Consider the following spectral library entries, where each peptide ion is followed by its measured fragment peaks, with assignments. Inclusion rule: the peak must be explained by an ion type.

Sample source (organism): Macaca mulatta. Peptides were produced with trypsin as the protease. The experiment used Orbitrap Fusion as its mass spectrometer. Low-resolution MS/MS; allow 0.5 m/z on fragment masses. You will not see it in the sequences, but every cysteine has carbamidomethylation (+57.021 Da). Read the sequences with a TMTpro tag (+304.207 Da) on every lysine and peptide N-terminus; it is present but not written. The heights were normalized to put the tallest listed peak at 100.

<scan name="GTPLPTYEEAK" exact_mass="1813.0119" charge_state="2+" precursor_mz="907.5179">
<MZ>451.35 463.26 522.34 651.34 673.40 780.43 898.56 1141.57 1142.55 1163.64 1292.60 1351.69 1352.71 1363.68</MZ>
<intensity>19 21 16 24 51 21 59 100 23 20 22 73 15 20</intensity>
<annotation>"y1" "b2" "y2" "y3" "b4" "y4" "precursor-H2O^2" "y7" "y7+i" "b8" "b9" "y9" "y9+i" "b10"</annotation>
</scan>
Confidence: 99%

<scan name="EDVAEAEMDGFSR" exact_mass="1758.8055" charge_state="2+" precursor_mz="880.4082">
<MZ>466.26 467.26 549.26 581.29 712.28 719.41 848.48 849.48 912.42 1048.54 1211.63 1294.67 1295.67</MZ>
<intensity>90 17 37 20 22 12 35 16 28 20 17 100 81</intensity>
<annotation>"y4" "y4+i" "b2" "y5" "y6" "b4" "b5" "b5+i" "y8" "b7" "y11" "b9" "b9+i"</annotation>
</scan>
Confidence: 99%

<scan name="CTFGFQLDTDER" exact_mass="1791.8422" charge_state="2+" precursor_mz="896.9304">
<MZ>304.21 520.24 713.31 748.39 876.60 917.48 1045.38 1080.40 1158.59 1227.67 1273.58 1274.68 1328.70 1489.64 1490.74 1618.61</MZ>
<intensity>25 36 13 9 9 10 25 15 12 10 70 11 11 100 28 19</intensity>
<annotation>"y2" "y4" "b3" "y6" "y7" "b5" "b6" "y9" "b7" "y10" "b8" "b8+i" "y11" "b10" "b10+i" "b11"</annotation>
</scan>
Confidence: 99%